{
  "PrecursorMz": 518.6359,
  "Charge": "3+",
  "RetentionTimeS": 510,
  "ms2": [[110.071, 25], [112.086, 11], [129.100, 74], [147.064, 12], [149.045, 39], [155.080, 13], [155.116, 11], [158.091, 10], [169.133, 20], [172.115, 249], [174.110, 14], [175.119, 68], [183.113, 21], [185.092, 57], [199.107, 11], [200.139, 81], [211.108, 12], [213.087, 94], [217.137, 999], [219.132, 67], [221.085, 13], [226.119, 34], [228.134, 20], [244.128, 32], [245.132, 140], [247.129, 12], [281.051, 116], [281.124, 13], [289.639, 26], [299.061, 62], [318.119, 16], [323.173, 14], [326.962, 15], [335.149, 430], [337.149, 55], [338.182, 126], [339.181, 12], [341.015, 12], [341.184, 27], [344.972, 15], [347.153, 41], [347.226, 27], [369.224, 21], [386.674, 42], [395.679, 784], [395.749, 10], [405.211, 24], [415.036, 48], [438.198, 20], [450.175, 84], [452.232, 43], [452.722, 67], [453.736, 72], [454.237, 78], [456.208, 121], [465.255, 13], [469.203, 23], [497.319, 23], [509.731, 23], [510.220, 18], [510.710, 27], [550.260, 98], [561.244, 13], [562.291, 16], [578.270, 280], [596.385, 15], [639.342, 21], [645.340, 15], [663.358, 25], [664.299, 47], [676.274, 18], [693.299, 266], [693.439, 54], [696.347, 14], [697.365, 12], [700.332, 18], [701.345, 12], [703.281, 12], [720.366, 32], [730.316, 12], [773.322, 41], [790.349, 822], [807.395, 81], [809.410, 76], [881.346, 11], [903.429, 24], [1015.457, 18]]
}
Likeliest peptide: KGHAAPTPTPVKPPR
Estimated confidence: 90%
Molecular formula: C70H116N22O18; Error: +1.3 ppm; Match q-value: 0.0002; Protein: Caveolae-associated protein 3 (CAVIN3, A4FV37); Residues: 195-209; Protein's organism: Bos taurus; Precursor neutral mass: 1552.886 Da; Order not shown by the fragments: K1-A5, P6-T7, P8-T9
Assigned peaks:
ion	m/z
y(1)	175.119
y(6)	693.439
y(6)²⁺	347.226
b(7)	663.358
immonium H	110.071
y(4)	497.319
y(3)	369.224
b(7)-H2O	645.340
y(5)	596.385
b(7)-H2O²⁺	323.173
b(5)	465.255
immonium R-NH3	112.086
y(1)-NH3	158.091
Likely co-fragmented peptide: MLPDKDC[Carbamidomethyl]R [z=2] - b(2) 245.132, y(2) 335.149, y(3) 450.175, y(4) 578.270, y(5) 693.299, b(6) 700.332, y(6) 790.349, y(7) 903.429

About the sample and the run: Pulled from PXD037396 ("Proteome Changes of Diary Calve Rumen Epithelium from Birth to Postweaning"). Taxon: Bos taurus. The sample: strain: Holstein; material: rumen epithelium. Proteolysis: trypsin. How were the spectra acquired? On Q Exactive HF, using HCD.